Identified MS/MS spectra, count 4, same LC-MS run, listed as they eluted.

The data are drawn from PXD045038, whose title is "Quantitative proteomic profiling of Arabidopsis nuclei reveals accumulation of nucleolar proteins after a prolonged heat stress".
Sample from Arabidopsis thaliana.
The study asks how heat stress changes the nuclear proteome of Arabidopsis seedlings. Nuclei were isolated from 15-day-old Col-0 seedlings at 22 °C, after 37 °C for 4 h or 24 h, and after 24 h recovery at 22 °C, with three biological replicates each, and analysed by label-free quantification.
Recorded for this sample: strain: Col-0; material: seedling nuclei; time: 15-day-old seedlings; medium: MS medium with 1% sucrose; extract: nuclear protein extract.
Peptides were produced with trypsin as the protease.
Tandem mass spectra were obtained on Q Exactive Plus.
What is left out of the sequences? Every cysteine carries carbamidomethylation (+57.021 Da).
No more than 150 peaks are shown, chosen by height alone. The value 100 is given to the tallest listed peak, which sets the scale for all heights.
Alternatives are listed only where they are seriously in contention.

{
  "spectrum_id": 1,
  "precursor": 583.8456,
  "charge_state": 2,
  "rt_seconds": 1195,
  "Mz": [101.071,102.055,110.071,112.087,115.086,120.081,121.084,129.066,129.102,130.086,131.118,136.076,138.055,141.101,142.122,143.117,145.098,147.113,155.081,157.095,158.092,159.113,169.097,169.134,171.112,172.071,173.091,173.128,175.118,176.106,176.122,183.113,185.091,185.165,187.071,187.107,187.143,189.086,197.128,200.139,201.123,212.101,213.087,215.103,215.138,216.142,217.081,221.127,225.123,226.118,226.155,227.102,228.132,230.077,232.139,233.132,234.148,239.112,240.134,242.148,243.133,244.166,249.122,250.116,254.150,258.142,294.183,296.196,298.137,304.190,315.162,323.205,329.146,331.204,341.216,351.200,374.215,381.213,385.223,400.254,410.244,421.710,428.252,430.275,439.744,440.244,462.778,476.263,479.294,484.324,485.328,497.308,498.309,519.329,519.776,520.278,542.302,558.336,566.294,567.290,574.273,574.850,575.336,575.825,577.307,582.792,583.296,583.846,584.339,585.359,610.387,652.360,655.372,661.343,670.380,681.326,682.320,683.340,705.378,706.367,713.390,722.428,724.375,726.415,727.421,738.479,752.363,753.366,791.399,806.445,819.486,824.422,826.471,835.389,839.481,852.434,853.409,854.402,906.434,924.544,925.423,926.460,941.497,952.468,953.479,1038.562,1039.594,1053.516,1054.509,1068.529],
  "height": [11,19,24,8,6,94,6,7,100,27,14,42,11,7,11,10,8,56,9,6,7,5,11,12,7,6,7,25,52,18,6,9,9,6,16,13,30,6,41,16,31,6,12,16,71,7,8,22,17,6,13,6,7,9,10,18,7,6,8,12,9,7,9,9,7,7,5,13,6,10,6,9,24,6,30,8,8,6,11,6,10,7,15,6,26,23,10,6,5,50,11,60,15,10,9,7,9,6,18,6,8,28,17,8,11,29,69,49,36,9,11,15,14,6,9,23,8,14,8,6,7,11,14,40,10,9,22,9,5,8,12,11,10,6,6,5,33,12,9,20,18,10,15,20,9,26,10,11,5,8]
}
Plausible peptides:
  ELGEKIPGPVK	near certain
Annotated peaks: a1 102.06; y1-H2O 129.10; y1-NH3 130.09; y1 147.11; a2 215.14; a2 isotope 216.14; b2-H2O 225.12; b2 243.13; int GPV 254.15; int PGPV 351.20; y4 400.25; int LGEK 428.25; y9^2+ 462.78; y5 497.31; y5 isotope 498.31; y10^2+ 519.33; parent-NH3^2+ 575.34; y6 610.39; b6-H2O 652.36; b6 670.38; y7 738.48; b8-H2O 806.45; y9 924.54
Probable co-eluting peptide: KPDLNDPVLR/2 at m/z 583.83, with y1 175.12; b2 226.16; y4 484.32; y6 713.39; y7 826.47; y8 941.50; y9 1038.56

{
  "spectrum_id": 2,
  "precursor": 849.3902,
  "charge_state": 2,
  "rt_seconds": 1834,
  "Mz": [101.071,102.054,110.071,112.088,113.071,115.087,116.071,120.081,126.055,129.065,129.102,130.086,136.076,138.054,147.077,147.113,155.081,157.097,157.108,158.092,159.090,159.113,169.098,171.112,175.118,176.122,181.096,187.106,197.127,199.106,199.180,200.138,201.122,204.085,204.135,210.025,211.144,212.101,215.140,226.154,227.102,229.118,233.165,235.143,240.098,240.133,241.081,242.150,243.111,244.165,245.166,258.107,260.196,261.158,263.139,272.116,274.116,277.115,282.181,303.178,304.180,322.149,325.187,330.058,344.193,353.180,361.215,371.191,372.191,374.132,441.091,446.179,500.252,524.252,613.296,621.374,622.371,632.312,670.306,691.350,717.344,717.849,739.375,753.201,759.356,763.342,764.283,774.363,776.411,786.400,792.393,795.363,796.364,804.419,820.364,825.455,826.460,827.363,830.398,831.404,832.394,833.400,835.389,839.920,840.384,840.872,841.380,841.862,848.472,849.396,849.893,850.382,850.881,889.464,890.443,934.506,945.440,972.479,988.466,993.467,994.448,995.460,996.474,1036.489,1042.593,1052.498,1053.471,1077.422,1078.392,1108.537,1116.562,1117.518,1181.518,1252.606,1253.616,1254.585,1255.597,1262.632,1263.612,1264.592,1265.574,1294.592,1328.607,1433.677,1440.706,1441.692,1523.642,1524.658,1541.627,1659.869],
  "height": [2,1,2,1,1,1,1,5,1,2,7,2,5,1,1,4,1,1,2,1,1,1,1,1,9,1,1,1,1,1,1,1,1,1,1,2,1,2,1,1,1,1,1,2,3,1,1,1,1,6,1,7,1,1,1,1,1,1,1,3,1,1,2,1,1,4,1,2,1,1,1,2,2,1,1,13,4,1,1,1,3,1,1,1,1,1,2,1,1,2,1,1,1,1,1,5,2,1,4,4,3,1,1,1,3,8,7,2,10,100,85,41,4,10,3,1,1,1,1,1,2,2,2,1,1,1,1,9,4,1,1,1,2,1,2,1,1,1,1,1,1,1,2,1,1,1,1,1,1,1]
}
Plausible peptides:
  RCESACPTDFLSVR	very likely
Annotated peaks: imm(E) 102.05; imm(R-NH3) 112.09; imm(F) 120.08; y1-H2O 157.11; y1-NH3 158.09; y1 175.12; y1 isotope 176.12; y3-NH3 344.19; y3 361.22; b3 446.18; y5 621.37; b6 764.28; parent-H2O^2+ 840.38; parent-NH3^2+ 840.87; parent-NH3^2+ isotope 841.38; parent^2+ 849.40; parent^2+ isotope 849.89; y8 934.51; b9 1077.42; y11 1252.61; b13 1523.64; b13 isotope 1524.66

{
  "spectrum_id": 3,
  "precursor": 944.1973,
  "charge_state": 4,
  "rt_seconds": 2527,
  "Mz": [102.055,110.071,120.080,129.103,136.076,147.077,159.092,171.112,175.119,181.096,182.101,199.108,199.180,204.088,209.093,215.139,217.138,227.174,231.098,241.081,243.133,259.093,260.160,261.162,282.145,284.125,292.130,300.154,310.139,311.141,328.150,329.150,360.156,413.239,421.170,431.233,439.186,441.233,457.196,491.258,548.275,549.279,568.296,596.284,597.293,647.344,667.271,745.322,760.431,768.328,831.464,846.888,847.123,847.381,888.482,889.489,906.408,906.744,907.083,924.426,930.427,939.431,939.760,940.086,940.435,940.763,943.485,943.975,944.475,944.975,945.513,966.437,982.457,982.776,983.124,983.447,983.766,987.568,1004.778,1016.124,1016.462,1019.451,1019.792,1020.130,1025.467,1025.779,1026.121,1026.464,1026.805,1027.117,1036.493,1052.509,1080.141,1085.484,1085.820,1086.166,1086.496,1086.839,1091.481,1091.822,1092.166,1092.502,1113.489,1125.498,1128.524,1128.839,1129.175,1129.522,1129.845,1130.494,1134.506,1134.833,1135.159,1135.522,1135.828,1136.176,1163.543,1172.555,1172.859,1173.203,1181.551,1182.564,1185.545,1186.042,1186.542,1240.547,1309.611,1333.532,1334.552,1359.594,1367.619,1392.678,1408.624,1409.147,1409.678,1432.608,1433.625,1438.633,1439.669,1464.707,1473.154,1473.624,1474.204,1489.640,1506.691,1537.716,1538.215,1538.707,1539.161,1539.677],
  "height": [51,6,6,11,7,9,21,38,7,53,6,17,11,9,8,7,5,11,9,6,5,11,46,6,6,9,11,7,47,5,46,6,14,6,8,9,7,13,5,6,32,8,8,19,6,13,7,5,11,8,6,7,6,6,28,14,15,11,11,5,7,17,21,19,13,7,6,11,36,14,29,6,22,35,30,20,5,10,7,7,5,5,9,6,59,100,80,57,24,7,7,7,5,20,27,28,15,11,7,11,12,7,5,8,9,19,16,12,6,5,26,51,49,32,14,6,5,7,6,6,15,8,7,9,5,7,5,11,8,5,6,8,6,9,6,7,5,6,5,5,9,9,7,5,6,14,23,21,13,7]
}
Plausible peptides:
  LMDVHGDYSAEDVGVKVDRPADEM[+15.9949]AVEEPTEIIGA	very likely
Annotated peaks: imm(E) 102.06; imm(H) 110.07; imm(Y) 136.08; y2 147.08; a2 217.14; y3 260.16; y3 isotope 261.16; int AVE-H2O 282.15; int PAD 284.13; int AVE 300.15; int EPT-H2O 310.14; int EPT-H2O isotope 311.14; int EPT 328.15; int EPT isotope 329.15; b3 360.16; int EIIG 413.24; int PTEI 441.23; b8-H2O^2+ 457.20; b5 596.28; b12^2+ 667.27; b14^2+ 745.32; b7 768.33; b25^3+ 906.41; b25^3+ isotope 906.74; b25^3+ 2nd isotope 907.08; b26^3+ 939.43; b26^3+ isotope 939.76; b27^3+ 982.46; b28^3+ 1025.47; b30^3+ 1091.48; b30^3+ isotope 1091.82; b31^3+ 1134.51; b31^3+ isotope 1134.83; b31^3+ 2nd isotope 1135.16; b22^2+ 1185.55; b22^2+ isotope 1186.04; b22^2+ 2nd isotope 1186.54; b12 1333.53; b26^2+ 1408.62; b13 1432.61; b27^2+ 1473.15; b14 1489.64; b28^2+ 1537.72; b28^2+ isotope 1538.22; b28^2+ 2nd isotope 1538.71

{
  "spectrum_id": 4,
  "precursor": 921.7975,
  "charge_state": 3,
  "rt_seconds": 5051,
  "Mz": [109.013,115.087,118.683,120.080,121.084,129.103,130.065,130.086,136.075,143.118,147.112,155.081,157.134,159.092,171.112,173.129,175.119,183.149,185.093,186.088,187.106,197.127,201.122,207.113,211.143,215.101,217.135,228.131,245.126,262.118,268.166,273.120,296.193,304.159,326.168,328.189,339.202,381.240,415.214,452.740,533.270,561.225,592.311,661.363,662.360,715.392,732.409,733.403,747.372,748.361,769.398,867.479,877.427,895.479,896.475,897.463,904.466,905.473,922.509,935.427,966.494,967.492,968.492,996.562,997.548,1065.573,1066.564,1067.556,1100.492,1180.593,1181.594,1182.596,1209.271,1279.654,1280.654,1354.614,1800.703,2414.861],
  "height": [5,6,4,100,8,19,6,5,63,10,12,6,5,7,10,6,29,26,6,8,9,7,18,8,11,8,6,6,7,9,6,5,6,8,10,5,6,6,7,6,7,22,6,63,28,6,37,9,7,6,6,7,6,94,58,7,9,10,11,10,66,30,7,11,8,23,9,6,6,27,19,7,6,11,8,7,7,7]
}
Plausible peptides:
  FNEGPFFLGQFSLVDVAYAPFIER	very likely
Annotated peaks: imm(F) 120.08; imm(F) isotope 121.08; imm(Y) 136.08; int LG-CO 143.12; int GP 155.08; int LG 171.11; int SL-CO 173.13; y1 175.12; int GQ 186.09; int VD-CO 187.11; int SL 201.12; int VD 215.10; int PF 245.13; b2 262.12; y2 304.16; int SLVD 415.21; y5 661.36; y6 732.41; y7 895.48; y7 isotope 896.48; y16-H2O^2+ 897.46; b8-NH3 935.43; y8 966.49; y8 isotope 967.49; y8 2nd isotope 968.49; y9 1065.57; y10 1180.59; y10 isotope 1181.59; y10 2nd isotope 1182.60; y11 1279.65; y11 isotope 1280.65; b12-NH3 1354.61